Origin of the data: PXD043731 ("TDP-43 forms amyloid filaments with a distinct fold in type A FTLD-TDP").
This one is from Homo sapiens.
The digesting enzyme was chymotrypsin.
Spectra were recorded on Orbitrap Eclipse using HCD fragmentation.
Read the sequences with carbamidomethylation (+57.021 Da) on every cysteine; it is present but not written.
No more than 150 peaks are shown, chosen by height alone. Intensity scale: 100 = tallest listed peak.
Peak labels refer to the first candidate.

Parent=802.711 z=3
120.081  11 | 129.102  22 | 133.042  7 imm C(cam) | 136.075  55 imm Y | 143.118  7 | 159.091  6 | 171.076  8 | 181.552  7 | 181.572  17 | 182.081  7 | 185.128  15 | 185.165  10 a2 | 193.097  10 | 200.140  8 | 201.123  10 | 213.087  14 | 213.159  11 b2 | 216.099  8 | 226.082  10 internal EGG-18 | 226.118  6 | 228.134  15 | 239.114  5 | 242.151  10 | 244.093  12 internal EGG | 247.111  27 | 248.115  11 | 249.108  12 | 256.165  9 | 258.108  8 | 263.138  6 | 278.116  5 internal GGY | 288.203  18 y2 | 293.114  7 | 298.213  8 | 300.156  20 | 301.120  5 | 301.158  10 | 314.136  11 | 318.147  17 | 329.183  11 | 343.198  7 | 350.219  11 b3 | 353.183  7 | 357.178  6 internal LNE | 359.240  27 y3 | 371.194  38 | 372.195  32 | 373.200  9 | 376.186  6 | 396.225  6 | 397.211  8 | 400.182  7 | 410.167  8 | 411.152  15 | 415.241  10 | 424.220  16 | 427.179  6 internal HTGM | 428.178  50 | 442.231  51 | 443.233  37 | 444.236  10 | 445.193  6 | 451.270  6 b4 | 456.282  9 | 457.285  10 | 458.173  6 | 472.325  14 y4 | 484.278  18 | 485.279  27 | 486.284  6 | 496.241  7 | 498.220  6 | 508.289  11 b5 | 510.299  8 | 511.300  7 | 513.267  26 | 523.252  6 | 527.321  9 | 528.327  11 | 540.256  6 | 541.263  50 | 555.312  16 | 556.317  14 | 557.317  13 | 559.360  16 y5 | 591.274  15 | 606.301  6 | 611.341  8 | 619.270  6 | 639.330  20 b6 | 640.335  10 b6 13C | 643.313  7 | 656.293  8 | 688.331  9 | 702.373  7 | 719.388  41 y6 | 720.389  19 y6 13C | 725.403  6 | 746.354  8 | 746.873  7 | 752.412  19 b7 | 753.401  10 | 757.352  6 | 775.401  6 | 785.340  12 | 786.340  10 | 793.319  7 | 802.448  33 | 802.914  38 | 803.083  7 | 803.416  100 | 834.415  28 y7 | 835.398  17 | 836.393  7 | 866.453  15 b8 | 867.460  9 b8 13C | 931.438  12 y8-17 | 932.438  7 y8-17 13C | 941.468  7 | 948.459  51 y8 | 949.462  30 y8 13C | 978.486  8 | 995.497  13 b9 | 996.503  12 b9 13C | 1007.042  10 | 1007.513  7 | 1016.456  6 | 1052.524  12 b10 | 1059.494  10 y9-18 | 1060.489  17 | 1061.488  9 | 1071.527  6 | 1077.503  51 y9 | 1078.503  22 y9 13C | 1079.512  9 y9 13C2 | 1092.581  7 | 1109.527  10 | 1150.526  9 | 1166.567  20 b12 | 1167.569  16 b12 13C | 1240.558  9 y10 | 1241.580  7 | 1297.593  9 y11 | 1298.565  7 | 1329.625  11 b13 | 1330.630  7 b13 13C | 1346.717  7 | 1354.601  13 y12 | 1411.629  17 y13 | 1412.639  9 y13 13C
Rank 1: IVHTGMLNEGGGYENDCSIARL, near certain
Explained intensity: 35%
Bond coverage: 19 of 21
Organism: Homo sapiens
Peptide ends: one end was not made by the enzyme